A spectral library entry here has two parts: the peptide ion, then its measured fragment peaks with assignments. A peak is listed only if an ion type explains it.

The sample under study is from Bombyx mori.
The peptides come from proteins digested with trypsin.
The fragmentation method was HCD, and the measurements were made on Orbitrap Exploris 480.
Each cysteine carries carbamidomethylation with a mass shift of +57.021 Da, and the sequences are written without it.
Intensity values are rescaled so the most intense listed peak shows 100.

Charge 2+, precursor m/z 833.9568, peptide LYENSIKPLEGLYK
    202.083		7 <int(NS)>
    244.094		7 <int(EN)>
    249.160		72 <a2>
    277.155		36 <b2>
    293.114		13 <int(YE)>
    300.156		7 <int(LEG)>
    310.177		45 <y2>
    313.115		10 <int(ENS-H2O)>
    315.166		7 <int(NSI)>
    331.126		8 <int(ENS)>
    397.209		6 <int(PLEG)>
    406.200		9 <b3>
    480.283		20 <y4>
    510.297		13 <int(PLEGL)>
    589.259		11 <b5-H2O>
    607.277		14 <b5>
    609.331		12 <y5>
    631.363		14 <y11++>
    673.360		7 <int(PLEGLY)>
    686.880		8 <y12-H2O++>
    695.883		21 <y12++>
    720.360		6 <b6>
    777.416		22 <y13++>
    801.455		13 <y7-H2O>
    819.465		100 <y7>
    825.435		15 <precursor-NH3++>
    947.560		50 <y8>
    1060.647		16 <y9>
    1147.680		20 <y10>
    1244.666		17 <b11>
    1261.719		19 <y11>
    1357.745		7 <b12>
    1373.743		6 <y12-NH3>
    1390.758		20 <y12>
Conf.: 99%

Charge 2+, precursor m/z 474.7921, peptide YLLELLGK
    102.055		1 <imm(E)>
    129.102		7 <y1-H2O>
    130.087		3 <y1-NH3>
    136.076		100 <imm(Y)>
    147.113		7 <y1>
    186.124		3 <y2-H2O>
    187.108		2 <y2-NH3>
    199.181		4 <int(LL-CO)>
    204.135		19 <y2>
    215.139		4 <int(LE-CO)>
    227.176		3 <int(LL)>
    243.134		18 <int(LE)>
    249.160		50 <a2>
    277.155		11 <b2>
    317.219		16 <y3>
    338.209		2 <int(LLE-H2O)>
    356.219		22 <int(LLE)>
    413.240		2 <int(ELLG)>
    430.303		11 <y4>
    469.303		5 <int(LLEL)>
    541.339		2 <y5-H2O>
    559.347		10 <y5>
    672.431		34 <y6>
    785.516		9 <y7>
Conf.: 99%

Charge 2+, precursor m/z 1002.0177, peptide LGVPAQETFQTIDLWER
    169.098		38 <int(PA)>
    171.114		14 <b2>
    175.119		33 <y1>
    197.130		5 <int(VP)>
    200.103		11 <int(AQ)>
    230.114		6 <int(QT)>
    258.110		16 <int(QE)>
    268.167		5 <int(VPA)>
    270.183		9 <b3>
    297.156		88 <int(PAQ)>
    304.162		19 <y2>
    329.149		6 <int(AQE)>
    341.147		6 <int(QET-H2O)>
    359.158		8 <int(QET)>
    426.199		50 <int(PAQE)>
    438.274		5 <b5>
    473.215		5 <y3-NH3>
    490.242		33 <y3>
    527.247		19 <int(PAQET)>
    603.327		67 <y4>
    646.323		7 <y10-NH3++>
    674.318		11 <int(PAQETF)>
    701.325		5 <y5-NH3>
    718.354		51 <y5>
    774.380		14 <y12-H2O++>
    783.387		5 <y12++>
    831.438		31 <y6>
    858.432		14 <y14-H2O++>
    858.924		26 <y14-NH3++>
    867.432		53 <y14++>
    932.486		76 <y7>
    1042.538		9 <y8-H2O>
    1043.525		18 <y8-NH3>
    1060.546		63 <y8>
    1207.615		79 <y9>
    1290.658		6 <y10-H2O>
    1291.659		7 <y10-H2O iso1>
    1308.662		100 <y10>
    1419.700		11 <y11-H2O>
    1420.683		10 <y11-NH3>
    1437.707		77 <y11>
    1548.739		15 <y12-NH3>
    1565.762		34 <y12>
    1636.808		32 <y13>
    1733.869		47 <y14>
Conf.: 99%